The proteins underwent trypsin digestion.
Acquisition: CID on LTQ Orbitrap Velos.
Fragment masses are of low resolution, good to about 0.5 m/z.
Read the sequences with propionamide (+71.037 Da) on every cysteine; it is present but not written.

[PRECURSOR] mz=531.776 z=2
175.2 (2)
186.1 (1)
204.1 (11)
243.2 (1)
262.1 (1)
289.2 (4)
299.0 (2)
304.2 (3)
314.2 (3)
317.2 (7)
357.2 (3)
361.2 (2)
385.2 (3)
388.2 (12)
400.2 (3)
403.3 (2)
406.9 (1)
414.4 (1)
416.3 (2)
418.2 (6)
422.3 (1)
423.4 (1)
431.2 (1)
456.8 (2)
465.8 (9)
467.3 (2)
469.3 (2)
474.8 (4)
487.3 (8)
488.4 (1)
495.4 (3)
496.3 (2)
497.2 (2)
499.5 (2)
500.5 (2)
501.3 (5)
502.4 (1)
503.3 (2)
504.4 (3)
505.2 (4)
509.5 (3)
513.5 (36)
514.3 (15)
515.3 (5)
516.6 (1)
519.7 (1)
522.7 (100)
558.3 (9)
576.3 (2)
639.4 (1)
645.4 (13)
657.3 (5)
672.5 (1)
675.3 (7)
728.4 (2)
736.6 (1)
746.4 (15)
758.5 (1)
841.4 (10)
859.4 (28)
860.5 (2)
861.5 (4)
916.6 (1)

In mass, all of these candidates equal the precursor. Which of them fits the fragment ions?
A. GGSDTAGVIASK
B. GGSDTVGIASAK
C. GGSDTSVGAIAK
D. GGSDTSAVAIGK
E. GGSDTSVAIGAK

Answer: D

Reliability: 0.99
Fragment matches:
204.1 → y2
289.2 → a4
314.2 → y7-H2O++
388.2 → y4
400.2 → b5-H2O
418.2 → b5
465.8 → y10-H2O++
474.8 → y10++
487.3 → y5
488.4 → y5 isotope
505.2 → b6
522.7 → p-H2O++
558.3 → y6
576.3 → b7
645.4 → y7
657.3 → b8-H2O
675.3 → b8
746.4 → y8
841.4 → b10-H2O
859.4 → b10
860.5 → b10 isotope
861.5 → y9